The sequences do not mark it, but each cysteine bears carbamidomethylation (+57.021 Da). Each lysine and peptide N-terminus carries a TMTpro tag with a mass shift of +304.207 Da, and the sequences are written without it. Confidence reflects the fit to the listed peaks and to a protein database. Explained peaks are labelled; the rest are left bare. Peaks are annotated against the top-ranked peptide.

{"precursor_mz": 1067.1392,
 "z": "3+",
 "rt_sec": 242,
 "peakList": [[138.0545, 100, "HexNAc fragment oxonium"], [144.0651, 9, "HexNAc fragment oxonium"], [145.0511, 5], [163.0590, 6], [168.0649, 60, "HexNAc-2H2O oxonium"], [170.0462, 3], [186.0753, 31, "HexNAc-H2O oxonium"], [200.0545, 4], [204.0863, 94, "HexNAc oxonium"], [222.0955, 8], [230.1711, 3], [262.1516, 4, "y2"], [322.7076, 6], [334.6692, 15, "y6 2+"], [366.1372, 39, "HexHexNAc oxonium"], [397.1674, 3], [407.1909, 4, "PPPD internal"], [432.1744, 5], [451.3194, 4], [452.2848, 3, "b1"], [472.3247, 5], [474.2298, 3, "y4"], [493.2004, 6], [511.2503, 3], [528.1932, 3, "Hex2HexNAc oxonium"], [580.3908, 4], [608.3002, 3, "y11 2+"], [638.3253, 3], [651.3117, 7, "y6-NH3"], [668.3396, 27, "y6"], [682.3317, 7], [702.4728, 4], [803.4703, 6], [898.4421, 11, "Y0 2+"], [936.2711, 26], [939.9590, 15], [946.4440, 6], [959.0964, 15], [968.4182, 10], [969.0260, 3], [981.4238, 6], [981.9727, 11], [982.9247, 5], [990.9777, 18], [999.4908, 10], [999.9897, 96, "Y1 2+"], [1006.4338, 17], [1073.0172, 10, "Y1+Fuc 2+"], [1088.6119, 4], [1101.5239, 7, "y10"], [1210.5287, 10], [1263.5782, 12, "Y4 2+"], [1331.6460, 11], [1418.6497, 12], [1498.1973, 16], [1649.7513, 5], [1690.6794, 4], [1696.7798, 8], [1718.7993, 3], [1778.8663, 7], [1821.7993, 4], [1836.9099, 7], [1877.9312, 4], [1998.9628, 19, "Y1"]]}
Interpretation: FEN[Glycan:HexNAc3Hex4Fuc1]QTGFPPPDSR
Confidence: 0.90
Modifications: an N-glycan of composition HexNAc3Hex4Fuc1 on N3
Calculated mass: 3198.3935 Da
Mass error: +0.7 ppm
Intensity explained: 63%
Bond coverage: 6 of 12
From protein: Versican core protein (VCAN, P13611)
Residues: 328-340
Species: Homo sapiens
Neutral mass: 3198.396 Da

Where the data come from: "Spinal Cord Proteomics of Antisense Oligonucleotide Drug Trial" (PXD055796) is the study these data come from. Source organism: Homo sapiens. The sample: run type: fraction series; material: spinal cord tissue; extract: high-pH reversed-phase peptide fraction; fraction: 56. Peptides were produced with trypsin as the protease. Which instrument and fragmentation? Orbitrap Astral and HCD.